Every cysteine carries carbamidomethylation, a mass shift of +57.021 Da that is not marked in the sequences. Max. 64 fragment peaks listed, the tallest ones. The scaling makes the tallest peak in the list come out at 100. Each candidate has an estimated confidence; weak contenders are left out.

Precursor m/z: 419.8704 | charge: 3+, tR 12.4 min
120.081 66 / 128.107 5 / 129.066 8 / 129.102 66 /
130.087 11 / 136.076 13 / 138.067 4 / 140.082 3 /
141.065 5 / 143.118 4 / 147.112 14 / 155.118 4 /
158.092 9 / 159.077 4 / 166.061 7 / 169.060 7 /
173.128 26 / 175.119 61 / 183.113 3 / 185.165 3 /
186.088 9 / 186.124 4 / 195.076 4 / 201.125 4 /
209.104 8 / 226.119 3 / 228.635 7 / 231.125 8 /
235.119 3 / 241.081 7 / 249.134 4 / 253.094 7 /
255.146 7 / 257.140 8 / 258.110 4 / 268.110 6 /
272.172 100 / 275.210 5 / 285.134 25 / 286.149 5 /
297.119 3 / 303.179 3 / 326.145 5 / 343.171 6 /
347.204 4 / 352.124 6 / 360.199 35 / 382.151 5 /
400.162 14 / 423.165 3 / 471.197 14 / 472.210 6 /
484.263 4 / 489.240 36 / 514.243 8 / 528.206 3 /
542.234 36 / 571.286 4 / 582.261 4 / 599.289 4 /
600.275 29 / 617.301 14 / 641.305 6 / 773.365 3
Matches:
* FHDAAVQEGQR - 99%
Monoisotopic mass: 1256.5898 Da | Error: -0.3 ppm | Share of listed intensity explained: 51% | Residues the ladder does not order: F1-H2
Peaks accounted for: 120.081 is imm. F, 158.092 is y1-NH3, 175.119 is y1, 186.088 is internal-GQ, 253.094 is internal-HD, 257.140 is a2, 258.110 is internal-QE, 285.134 is b2, 286.149 is y2-NH3, 303.179 is y2, 343.171 is y3-NH3, 360.199 is y3, 382.151 is b3-H2O, 400.162 is b3, 471.197 is b4, 472.210 is y4-NH3, 489.240 is y4, 514.243 is a5, 542.234 is b5, 599.289 is y5-H2O, 600.275 is y5-NH3, 617.301 is y5, 641.305 is b6

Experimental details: enzyme=trypsin. How were the spectra acquired? On Q Exactive HF, using HCD.